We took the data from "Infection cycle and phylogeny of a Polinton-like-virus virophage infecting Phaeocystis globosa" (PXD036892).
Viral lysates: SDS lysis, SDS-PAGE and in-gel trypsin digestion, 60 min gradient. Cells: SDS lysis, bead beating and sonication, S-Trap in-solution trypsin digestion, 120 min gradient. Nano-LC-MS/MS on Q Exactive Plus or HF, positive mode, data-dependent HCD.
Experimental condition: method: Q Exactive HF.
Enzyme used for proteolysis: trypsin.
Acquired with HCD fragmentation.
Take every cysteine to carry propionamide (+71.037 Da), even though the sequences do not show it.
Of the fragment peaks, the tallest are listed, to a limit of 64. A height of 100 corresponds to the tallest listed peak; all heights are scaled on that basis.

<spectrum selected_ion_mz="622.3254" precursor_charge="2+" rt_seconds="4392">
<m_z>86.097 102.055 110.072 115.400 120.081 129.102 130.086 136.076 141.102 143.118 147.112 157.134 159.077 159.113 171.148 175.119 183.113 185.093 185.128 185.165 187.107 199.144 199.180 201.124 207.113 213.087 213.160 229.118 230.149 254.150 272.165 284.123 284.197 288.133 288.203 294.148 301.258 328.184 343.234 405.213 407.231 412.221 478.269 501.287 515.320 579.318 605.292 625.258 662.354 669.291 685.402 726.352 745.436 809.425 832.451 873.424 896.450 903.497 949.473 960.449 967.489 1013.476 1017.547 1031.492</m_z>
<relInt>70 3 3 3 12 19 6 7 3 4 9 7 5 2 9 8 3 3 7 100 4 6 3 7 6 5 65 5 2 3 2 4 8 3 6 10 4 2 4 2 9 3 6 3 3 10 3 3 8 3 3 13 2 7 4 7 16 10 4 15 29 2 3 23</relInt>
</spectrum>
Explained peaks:
- 185.165: a2
- 86.097: imm L/I
- 213.160: b2
- 967.489: y9-CH4SO
- 1031.492: y9
- 129.102: y1-H2O
- 896.450: y8-CH4SO
- 960.449: y8
- 726.352: y6
- 120.081: imm F
- 294.148: y2
- 579.318: y5
- 147.112: y1
- 407.231: y3
- 284.197: b3
- 662.354: y6-CH4SO
- 185.128: int LA
- 809.425: y7-CH4SO
- 873.424: y7
- 157.134: int LA-CO
- 130.086: y1-NH3
- 478.269: y4
- 159.077: int AS
- 343.234: y3-CH4SO
- 515.320: y5-CH4SO
- 230.149: y2-CH4SO
- 1013.476: y9-H2O
Candidates, best first:
1) VLASFM(+15.99)TALM(+15.99)K	99%
Theoretical neutral mass: 1242.6352 Da; Precursor mass error: +0.8 ppm; Matched intensity: 76%; Backbone bonds with an ion: 9 of 10; Order taken from the database: V1-L2